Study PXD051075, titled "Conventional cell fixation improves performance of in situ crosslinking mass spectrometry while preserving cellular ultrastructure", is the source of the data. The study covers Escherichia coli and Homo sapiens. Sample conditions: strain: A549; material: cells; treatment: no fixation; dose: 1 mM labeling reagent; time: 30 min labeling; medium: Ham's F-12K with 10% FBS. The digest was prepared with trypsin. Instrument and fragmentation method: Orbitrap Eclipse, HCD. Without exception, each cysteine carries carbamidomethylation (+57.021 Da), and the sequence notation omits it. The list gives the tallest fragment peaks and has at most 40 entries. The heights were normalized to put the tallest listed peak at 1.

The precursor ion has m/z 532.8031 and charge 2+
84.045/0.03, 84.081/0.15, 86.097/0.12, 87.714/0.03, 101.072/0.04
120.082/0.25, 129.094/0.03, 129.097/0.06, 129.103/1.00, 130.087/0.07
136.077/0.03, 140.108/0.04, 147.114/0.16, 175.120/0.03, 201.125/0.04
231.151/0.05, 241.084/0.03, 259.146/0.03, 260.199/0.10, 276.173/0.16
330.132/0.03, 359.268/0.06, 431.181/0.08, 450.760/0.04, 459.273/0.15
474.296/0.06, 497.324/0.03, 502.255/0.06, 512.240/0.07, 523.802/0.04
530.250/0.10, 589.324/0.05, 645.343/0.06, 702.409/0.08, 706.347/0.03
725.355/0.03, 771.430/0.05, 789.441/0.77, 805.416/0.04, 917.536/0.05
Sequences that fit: {"FKSLDDVIK": "99%"}
Mods: none
Elemental formula: C49H81N11O15
Calculated monoisotopic mass: 1063.5914 Da
Mass error: +0.3 ppm
Intensity explained: 84%
Cleavages seen: 8 of 8
Source protein: Aldehyde dehydrogenase 1A1 (ALDH1A1, P00352)
Protein positions: 411-419
Species: Homo sapiens
Observed mass: 1063.592 Da
Order taken from the database: none
Labelled peaks: 129.103 = y1-H2O | 789.441 = y7 | 120.082 = immonium F | 276.173 = b2 | 147.114 = y1 | 84.081 = immonium K-NH3 | 459.273 = y8++ | 86.097 = immonium L/I | 260.199 = y2 | 431.181 = internal SLDD | 702.409 = y6 | 130.087 = y1-NH3 | 359.268 = y3 | 474.296 = y4 | 589.324 = y5 | 917.536 = y8 | 771.430 = y7-H2O | 450.760 = y8-NH3++ | 805.416 = b7 | 523.802 = parent-H2O++ | 201.125 = internal SL | 259.146 = b2-NH3 | 330.132 = internal DDV | 706.347 = b6